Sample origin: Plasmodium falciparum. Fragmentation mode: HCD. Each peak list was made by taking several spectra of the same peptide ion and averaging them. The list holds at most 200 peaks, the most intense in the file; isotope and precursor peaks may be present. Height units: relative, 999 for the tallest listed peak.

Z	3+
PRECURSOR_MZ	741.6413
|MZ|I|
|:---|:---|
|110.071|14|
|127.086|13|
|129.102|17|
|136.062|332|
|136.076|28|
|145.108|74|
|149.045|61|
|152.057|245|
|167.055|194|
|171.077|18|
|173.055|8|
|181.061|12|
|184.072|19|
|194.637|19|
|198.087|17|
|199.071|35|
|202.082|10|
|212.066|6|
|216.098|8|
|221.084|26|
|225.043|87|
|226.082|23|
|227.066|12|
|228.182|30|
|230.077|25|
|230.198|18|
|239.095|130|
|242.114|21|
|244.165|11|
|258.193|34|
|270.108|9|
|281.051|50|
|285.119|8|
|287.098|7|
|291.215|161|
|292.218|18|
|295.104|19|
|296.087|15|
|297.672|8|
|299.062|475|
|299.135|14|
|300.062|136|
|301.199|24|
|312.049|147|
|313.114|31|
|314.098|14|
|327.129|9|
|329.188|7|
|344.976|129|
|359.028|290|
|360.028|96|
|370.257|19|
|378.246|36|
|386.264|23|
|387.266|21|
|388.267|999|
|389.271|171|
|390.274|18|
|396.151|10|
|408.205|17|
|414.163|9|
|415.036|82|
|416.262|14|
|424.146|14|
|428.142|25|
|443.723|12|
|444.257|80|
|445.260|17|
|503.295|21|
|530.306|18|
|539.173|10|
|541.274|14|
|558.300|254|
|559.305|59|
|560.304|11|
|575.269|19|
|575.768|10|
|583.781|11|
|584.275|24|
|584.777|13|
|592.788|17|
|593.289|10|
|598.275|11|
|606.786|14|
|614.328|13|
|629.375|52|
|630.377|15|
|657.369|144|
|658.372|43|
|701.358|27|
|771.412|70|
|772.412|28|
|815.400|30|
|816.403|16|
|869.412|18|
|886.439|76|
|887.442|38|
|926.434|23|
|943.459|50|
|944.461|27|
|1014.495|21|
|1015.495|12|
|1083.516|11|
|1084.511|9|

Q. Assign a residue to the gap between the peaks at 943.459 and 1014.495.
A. Here the gap is 71.036, a match for alanine (A) with its residue mass of 71.037.

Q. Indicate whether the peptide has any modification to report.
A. Yes. On the peptide: an iTRAQ 4-plex tag on the N-terminus, phosphorylation on S10, phosphorylation on S13 and an iTRAQ 4-plex tag on K17.

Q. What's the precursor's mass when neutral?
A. 2221.902 Da. Working: subtract the proton mass 1.00728 from the m/z, then multiply by 3.

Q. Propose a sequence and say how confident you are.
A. {"(itraq4)-LGENVNDGAS(ph)ENS(ph)EDPK(itraq4)": "99%"}

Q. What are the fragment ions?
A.
145.108: tag ion
173.055: internal-DG
194.637: y2 2+
202.082: internal-ND-CO
230.077: internal-ND
230.198: a1
258.193: b1
287.098: internal-NDG
291.215: y1
292.218: y1 M+1
370.257: y2-H2O
388.267: y2
389.271: y2 M+1
390.274: y2 M+2
408.205: y6-H3PO4 2+
416.262: a3
444.257: b3
445.260: b3 M+1
503.295: y3
530.306: a4
541.274: b4-NH3
558.300: b4
559.305: b4 M+1
560.304: b4 M+2
614.328: y4-H2O
629.375: a5
630.377: a5 M+1
657.369: b5
658.372: b5 M+1
701.358: y5-H3PO4
771.412: b6
772.412: b6 M+1
815.400: y6-H3PO4
816.403: y6-H3PO4 M+1
869.412: b7-NH3
886.439: b7
887.442: b7 M+1
926.434: b8-NH3
943.459: b8
944.461: b8 M+1
1014.495: b9
1015.495: b9 M+1
1083.516: b10-H3PO4
1084.511: b10-H3PO4 M+1

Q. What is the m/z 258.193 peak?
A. The peak at m/z 258.193 is b1: the first residue (L), charge 1+.

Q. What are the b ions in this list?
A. b1, b3, b4, b5, b6, b7, b8 and b9.

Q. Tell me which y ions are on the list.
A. y1, y2 and y3.